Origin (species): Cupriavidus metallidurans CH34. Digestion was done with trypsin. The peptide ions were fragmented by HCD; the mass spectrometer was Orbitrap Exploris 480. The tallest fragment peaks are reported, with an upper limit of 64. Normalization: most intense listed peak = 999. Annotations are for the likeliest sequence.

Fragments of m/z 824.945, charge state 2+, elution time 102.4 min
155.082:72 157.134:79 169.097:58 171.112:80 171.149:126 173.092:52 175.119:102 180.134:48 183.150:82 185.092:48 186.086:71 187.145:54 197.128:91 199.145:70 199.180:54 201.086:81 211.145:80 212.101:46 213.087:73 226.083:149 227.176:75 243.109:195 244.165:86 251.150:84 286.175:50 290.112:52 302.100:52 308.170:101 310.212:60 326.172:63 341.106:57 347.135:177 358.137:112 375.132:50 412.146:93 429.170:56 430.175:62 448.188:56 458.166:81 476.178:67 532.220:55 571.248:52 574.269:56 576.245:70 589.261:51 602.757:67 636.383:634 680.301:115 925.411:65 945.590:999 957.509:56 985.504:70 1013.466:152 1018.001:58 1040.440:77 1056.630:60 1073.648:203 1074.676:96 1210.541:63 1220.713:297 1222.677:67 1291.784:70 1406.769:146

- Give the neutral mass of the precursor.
  Evaluating 2 × (m/z − 1.00728) gives 1647.875 Da.

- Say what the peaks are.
  155.08 PG internal | 175.12 y1 | 183.15 IP-CO internal | 197.13 PV internal | 211.15 IP internal | 226.08 b2-NH3 | 243.11 b2 | 310.21 PVI internal | 341.11 b3-NH3 | 358.14 b3 | 412.15 b4-NH3 | 429.17 b4 | 576.25 b5 | 636.38 y6 | 945.59 y9 | 1056.63 y10-NH3 | 1073.65 y10 | 1220.71 y11 | 1406.77 y13

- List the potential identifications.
  NQN(+0.98)AFQPVIPGPLPR, 0.99

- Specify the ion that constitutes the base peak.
  The peak at m/z 945.590 is the ion y9, which here means the last 9 residues (PVIPGPLPR), charge 1+.

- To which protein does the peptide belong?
  4-hydroxy-3-methylbut-2-en-1-yl diphosphate synthase (flavodoxin) (ispG, Q1LLJ1), residues 2 to 16.

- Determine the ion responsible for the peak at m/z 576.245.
  The peak at m/z 576.245 comes from b5, that is, the first 5 residues (NQNAF), charge 1+.

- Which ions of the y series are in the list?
  y1, y6, y9, y10, y11 and y13.